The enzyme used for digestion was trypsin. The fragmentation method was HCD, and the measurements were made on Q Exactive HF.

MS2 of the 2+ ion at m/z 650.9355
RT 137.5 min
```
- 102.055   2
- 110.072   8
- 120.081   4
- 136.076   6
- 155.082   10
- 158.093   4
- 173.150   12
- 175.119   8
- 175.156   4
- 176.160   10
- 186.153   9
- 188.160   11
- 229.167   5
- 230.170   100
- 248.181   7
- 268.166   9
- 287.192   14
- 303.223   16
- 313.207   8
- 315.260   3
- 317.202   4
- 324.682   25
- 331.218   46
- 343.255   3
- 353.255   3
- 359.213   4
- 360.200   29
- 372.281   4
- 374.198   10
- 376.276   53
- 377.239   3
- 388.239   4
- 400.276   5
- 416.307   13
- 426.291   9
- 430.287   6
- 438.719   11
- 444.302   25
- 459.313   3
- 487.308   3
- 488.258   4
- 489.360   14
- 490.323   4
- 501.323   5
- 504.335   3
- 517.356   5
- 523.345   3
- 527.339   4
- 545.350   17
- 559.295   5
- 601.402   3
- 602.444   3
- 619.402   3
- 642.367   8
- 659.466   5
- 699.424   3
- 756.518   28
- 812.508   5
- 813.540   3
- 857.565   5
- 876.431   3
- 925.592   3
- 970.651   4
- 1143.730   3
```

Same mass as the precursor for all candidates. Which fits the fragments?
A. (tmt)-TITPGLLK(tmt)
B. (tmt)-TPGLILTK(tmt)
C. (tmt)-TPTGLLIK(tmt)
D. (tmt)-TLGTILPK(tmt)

Result: A, (tmt)-TITPGLLK(tmt).

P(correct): 99%
Fragment annotation: 230.170 -> cleaved tag | 268.166 -> internal-PGL | 303.223 -> a1 | 331.218 -> b1 | 376.276 -> y1 | 416.307 -> a2 | 426.291 -> b2-18 | 444.302 -> b2 | 489.360 -> y2 | 517.356 -> a3 | 527.339 -> b3-18 | 545.350 -> b3 | 602.444 -> y3 | 659.466 -> y4 | 699.424 -> b5 | 756.518 -> y5 | 812.508 -> b6 | 857.565 -> y6 | 925.592 -> b7 | 970.651 -> y7